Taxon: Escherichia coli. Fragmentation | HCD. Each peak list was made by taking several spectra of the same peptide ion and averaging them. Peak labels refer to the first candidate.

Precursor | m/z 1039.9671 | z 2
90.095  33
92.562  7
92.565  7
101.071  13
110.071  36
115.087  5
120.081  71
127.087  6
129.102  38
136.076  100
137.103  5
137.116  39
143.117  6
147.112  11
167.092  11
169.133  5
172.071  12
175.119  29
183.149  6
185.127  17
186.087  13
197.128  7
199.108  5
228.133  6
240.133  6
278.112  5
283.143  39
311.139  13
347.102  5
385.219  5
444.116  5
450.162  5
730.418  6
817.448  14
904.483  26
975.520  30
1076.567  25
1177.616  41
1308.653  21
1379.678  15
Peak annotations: 120.081 [immonium F] | 136.076 [immonium Y] | 172.071 [int(NG)] | 175.119 [y1] | 185.127 [int(LA)] | 186.087 [int(AN)] | 228.133 [int(NI)] | 278.112 [int(YN)] | 283.143 [a2] | 311.139 [b2] | 347.102 [int(GDCA)] | 385.219 [y3-17] | 450.162 [int(YNGD)] | 730.418 [y7] | 817.448 [y8] | 904.483 [y9] | 975.520 [y10] | 1076.567 [y11] | 1177.616 [y12] | 1308.653 [y13]
Sequence: FYNGDCAMTTASSGSLANIR (confident)
Mods: none
Monoisotopic mass: 2077.9197 Da
Intensity explained: 64%
Bond coverage: 9 of 19
Protein: sn-glycerol-3-phosphate-binding periplasmic protein UgpB (ugpB, P0AG80)
Position in protein: 259-278
Taxon: Escherichia coli
Order not shown by the fragments: F1-Y2, N3-A7, G14-I19